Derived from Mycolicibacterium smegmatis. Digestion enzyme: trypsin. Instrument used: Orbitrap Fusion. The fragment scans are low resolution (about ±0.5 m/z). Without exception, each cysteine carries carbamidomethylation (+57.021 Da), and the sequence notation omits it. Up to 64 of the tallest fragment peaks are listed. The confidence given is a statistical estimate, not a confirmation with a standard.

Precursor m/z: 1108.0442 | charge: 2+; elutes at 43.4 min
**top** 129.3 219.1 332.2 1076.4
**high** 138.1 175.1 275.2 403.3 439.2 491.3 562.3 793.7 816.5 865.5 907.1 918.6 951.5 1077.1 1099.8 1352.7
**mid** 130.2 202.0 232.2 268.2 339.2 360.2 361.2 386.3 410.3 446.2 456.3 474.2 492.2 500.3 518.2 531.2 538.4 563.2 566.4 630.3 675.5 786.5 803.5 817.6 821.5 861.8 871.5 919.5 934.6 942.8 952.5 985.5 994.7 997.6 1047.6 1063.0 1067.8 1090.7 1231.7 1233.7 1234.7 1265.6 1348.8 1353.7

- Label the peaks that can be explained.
  275.2 y2; 491.3 y4; 562.3 y5; 675.5 y6; 803.5 y7; 918.6 y8; 1047.6 y9; 1233.7 y10; 793.7 y14^2; 871.5 y16^2; 907.1 y17^2; 219.1 b2; 332.2 b3; 403.3 b4; 474.2 b5; 531.2 b6; 630.3 b7; 386.3 y3-H2O; 786.5 y7-NH3; 456.3 b5-H2O; 446.2 a5; 129.3 y1-H2O or y2-H2O^2; 563.2 y5 iso1; 919.5 y8 iso1

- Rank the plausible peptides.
  AM[+15.9949]IAAGVAGSHWEDQLASEKK
Match probability: 0.99

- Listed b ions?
  b2, b3, b4, b5, b6 and b7.

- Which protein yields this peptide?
  Isocitrate lyase (icl, I7G4E1), residues 170 to 190.